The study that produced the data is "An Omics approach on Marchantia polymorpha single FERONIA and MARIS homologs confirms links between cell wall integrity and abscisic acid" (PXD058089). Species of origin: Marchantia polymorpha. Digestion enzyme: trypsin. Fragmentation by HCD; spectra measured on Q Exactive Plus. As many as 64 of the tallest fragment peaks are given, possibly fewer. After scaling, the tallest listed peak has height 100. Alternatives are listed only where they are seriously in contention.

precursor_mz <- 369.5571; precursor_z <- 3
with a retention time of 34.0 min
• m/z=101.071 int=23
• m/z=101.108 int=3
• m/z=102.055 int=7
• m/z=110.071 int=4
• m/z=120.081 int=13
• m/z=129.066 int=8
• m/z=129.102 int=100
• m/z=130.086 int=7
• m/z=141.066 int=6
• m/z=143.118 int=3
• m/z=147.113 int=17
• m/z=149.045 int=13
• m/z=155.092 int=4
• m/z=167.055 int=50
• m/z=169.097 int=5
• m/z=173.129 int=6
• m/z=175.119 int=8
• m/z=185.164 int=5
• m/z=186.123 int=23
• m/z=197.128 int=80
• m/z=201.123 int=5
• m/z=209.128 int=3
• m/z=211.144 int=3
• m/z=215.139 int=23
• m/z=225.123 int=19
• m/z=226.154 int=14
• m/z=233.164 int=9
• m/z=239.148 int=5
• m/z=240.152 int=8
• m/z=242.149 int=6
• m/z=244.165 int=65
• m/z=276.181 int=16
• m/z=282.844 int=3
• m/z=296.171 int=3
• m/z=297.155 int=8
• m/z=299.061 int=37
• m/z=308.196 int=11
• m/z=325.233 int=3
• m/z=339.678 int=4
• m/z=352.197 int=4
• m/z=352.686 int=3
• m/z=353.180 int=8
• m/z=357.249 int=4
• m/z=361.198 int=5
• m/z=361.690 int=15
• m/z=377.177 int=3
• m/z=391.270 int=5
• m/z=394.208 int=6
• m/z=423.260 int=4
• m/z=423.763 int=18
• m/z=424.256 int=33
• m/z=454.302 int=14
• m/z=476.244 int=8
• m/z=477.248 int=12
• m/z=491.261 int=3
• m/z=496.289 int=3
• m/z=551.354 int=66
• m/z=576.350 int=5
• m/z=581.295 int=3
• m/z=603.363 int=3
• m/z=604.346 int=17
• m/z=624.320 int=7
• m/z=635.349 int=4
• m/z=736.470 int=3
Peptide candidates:
1. ELQGKPPLPK, near certain
Calculated mass: 1105.6495 Da
Error: -0.1 ppm
Share of listed intensity explained: 49%
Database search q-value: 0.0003
Protein match: GYF domain-containing protein (AXG93_1962s1710, A0A176WEG7)
Position in protein: 644-653
Protein's organism: Marchantia polymorpha
Neutral mass: 1105.649 Da
Order not fixed by the main ion series: E1-Q3, G4-K5
Peaks accounted for: y1-H2O (129.102); y5 (551.354); y2 (244.165); y8-NH3++ (424.256); a2 (215.139); Q immonium (101.071); b2-H2O (225.123); y1 (147.113); y5++ (276.181); y4 (454.302); y2-H2O (226.154); internal-PPL (308.196); b3-H2O (353.180); y1-NH3 (130.086); a1 (102.055); b6-H2O (635.349); y3 (357.249); K immonium (101.108); y7 (736.470)